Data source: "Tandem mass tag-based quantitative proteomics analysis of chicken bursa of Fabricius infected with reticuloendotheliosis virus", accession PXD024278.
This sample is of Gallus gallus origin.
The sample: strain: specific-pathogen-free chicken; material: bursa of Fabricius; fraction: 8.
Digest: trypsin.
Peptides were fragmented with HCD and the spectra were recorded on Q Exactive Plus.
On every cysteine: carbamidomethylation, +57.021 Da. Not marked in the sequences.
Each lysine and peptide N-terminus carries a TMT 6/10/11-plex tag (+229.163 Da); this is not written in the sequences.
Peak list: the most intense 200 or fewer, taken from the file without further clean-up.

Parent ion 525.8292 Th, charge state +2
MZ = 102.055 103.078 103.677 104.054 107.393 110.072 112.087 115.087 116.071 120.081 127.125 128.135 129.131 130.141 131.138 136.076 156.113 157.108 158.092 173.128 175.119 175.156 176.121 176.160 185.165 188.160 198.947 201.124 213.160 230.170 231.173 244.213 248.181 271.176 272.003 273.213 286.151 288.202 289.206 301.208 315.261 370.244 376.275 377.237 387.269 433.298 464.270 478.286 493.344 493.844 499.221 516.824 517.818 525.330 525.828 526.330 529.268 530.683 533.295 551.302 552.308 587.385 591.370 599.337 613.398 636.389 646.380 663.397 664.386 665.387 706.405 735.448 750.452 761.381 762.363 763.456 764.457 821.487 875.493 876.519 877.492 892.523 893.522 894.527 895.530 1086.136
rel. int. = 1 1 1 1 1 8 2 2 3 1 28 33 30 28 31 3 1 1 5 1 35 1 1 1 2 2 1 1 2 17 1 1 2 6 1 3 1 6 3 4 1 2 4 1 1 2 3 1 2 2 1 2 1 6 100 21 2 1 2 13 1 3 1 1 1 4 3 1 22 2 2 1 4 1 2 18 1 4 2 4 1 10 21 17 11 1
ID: AYSIVIR [high]
Mods: only the fixed ones
Elemental formula: C46[13C]4H84N11[15N]O12
Theoretical neutral mass: 1049.6436 Da
Intensity explained: 77%
Bond coverage: 6 of 6
Source protein: E3 ubiquitin-protein ligase UBR5 (UBR5, A0A8V0YDJ7)
Position in protein: 1796-1802
Protein's organism: Gallus gallus
Explained peaks: 175.119 (y1) | 288.202 (y2) | 387.269 (y3) | 587.385 (y5) | 750.452 (y6) | 301.208 (b1) | 464.270 (b2) | 551.302 (b3) | 664.386 (b4) | 763.456 (b5) | 157.108 (y1-H2O) | 158.092 (y1-NH3) | 271.176 (y2-NH3) | 370.244 (y3-NH3) | 533.295 (b3-H2O) | 646.380 (b4-H2O) | 273.213 (a1) | 636.389 (a4) | 516.824 (p-H2O++) | 525.828 (p++) | 173.128 (int SI-CO) | 185.165 (int IV-CO) | 201.124 (int SI) | 213.160 (int IV) | 112.087 (Imm-R-NH3) | 136.076 (Imm-Y) | 230.170 (cleaved tag) | 127.125 (tag reporter) | 128.135 (tag reporter) | 129.131 (tag reporter) | 130.141 (tag reporter) | 131.138 (tag reporter) | 176.121 (y1 isotope) | 231.173 (cleaved tag isotope) | 289.206 (y2 isotope) | 526.330 (p++ isotope) | 552.308 (b3 isotope) | 665.387 (b4 isotope) | 764.457 (b5 isotope)